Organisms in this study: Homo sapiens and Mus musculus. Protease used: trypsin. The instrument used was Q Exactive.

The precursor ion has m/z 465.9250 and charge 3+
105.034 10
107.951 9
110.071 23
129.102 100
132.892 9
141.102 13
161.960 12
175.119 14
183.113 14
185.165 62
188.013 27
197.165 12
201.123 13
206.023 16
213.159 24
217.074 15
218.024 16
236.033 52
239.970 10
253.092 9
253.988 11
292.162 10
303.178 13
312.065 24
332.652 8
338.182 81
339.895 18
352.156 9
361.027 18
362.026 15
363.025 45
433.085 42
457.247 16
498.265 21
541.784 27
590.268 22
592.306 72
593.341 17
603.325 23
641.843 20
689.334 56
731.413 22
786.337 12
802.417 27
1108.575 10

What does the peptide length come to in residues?
It contains 13 residues.

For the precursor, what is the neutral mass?
1394.753 Da, i.e. (m/z − 1.00728) × 3.

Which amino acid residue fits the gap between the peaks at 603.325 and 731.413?
A difference of 128.088 is observed; it matches lysine (K), residue mass 128.095.

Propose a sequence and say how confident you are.
IVTSTYKDGKGAR [near certain]

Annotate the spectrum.
175.119 (y1) | 185.165 (a2) | 213.159 (b2) | 303.178 (y3) | 498.265 (y9(2+)) | 541.784 (y10(2+)) | 592.306 (y11(2+)) | 603.325 (y6) | 641.843 (y12(2+)) | 731.413 (y7)

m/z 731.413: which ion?
For m/z 731.413, the assignment is y7: the last 7 residues (KDGKGAR), charge 1+.

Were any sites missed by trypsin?
Yes: after K7 and K10 (2 in all).

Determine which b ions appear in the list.
b2.